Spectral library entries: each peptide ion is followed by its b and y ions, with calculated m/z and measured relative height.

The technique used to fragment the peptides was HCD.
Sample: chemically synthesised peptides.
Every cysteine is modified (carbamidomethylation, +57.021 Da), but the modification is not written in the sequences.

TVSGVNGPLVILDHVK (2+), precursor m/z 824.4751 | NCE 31
201.123 | 100 b2
147.113 | 78 y1
345.177 | 55 b4
611.351 | 47 y5
498.267 | 45 y4
724.435 | 30 y6
1090.662 | 29 y10
383.240 | 26 y3
1033.641 | 21 y9
558.288 | 21 b6
246.181 | 18 y2
1204.705 | 14 y11
724.417 | 13 y14^2+
1447.827 | 11 y14
701.888 | 10 b14^2+
924.515 | 5 b10
1303.773 | 3 y12
712.362 | 3 b8

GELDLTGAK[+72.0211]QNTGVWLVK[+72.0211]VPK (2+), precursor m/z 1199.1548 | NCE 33
244.166 | 100 y2
147.113 | 53 y1
187.071 | 44 b2
343.234 | 33 y3
300.155 | 33 b3
543.350 | 30 y4
941.582 | 29 y7
1640.937 | 29 y13
642.419 | 27 y5
415.182 | 27 b4
1198.719 | 23 y10
957.489 | 21 b9
755.503 | 21 y6
757.373 | 19 b8

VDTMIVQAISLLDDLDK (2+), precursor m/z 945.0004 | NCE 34
316.150 | 100 b3
918.478 | 40 y8
215.103 | 32 b2
605.278 | 30 y5
490.251 | 28 y4
718.362 | 27 y6
1102.599 | 23 y10
262.140 | 23 y2
1031.562 | 22 y9
1329.726 | 20 y12
375.224 | 20 y3
831.446 | 17 y7
447.191 | 16 b4
147.113 | 16 y1
560.275 | 14 b5
1230.658 | 9 y11
1442.810 | 5 y13
858.439 | 4 b8
659.343 | 3 b6

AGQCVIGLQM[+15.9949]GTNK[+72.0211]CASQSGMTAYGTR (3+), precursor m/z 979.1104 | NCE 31
175.119 | 100 y1
567.289 | 85 y5
943.430 | 71 y9
856.398 | 62 y8
333.188 | 42 y3
668.336 | 39 y6
496.251 | 32 y4
1071.489 | 26 y10
686.329 | 26 b7
1158.521 | 24 y11
257.124 | 24 b3
889.405 | 20 b16^2+
1229.558 | 20 y12
516.224 | 15 b5
129.066 | 6 b2
276.167 | 3 y2
1131.529 | 2 b11

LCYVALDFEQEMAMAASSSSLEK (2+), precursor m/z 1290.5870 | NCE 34
737.368 | 100 y7
879.442 | 86 y9
808.405 | 84 y8
650.336 | 48 y6
563.304 | 33 y5
476.271 | 30 y4
276.155 | 24 y2
389.239 | 21 y3
147.113 | 13 y1

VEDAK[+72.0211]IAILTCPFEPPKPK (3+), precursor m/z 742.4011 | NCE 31
147.113 | 100 y1
566.366 | 60 y5
229.118 | 48 b2
939.530 | 35 y8
244.166 | 24 y2
912.504 | 12 b8
799.420 | 11 b7
692.363 | 7 b12^2+
283.687 | 7 y5^2+
344.145 | 6 b3
615.298 | 6 b5
470.269 | 5 y8^2+
400.213 | 5 b7^2+
695.409 | 4 y6
713.892 | 4 y12^2+
842.477 | 4 y7
372.261 | 3 y3
1040.045 | 2 b18^2+
469.313 | 2 y4
1313.692 | 1 y11
364.695 | 1 b6^2+
643.837 | 1 b11^2+
1200.608 | 1 y10

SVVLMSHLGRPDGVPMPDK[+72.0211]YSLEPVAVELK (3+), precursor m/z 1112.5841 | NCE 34
286.176 | 100 b3
755.466 | 81 y7
187.108 | 72 b2
1292.678 | 62 b12
1448.768 | 62 b14
1084.625 | 42 y10
724.888 | 42 b14^2+
147.113 | 42 y1
260.197 | 40 y2
399.260 | 33 b4
1247.688 | 31 y11
1291.143 | 30 b23^2+
559.345 | 27 y5
1659.884 | 26 y14
944.974 | 25 b18^2+
1080.598 | 25 b10
884.509 | 23 y8
1676.861 | 23 b16
1235.138 | 22 y22^2+
838.934 | 21 b16^2+
389.239 | 18 y3
488.308 | 18 y4
830.446 | 17 y14^2+
773.414 | 17 b15^2+
1045.032 | 17 b19^2+
867.476 | 16 b8
1447.804 | 16 y12
1403.726 | 16 y25^2+
675.353 | 13 b13^2+
754.392 | 12 b7
1126.564 | 12 b20^2+
1349.699 | 12 b13
1360.210 | 11 y24^2+
1469.246 | 10 y26^2+
1562.831 | 8 y13
646.843 | 8 b12^2+
540.803 | 6 b10^2+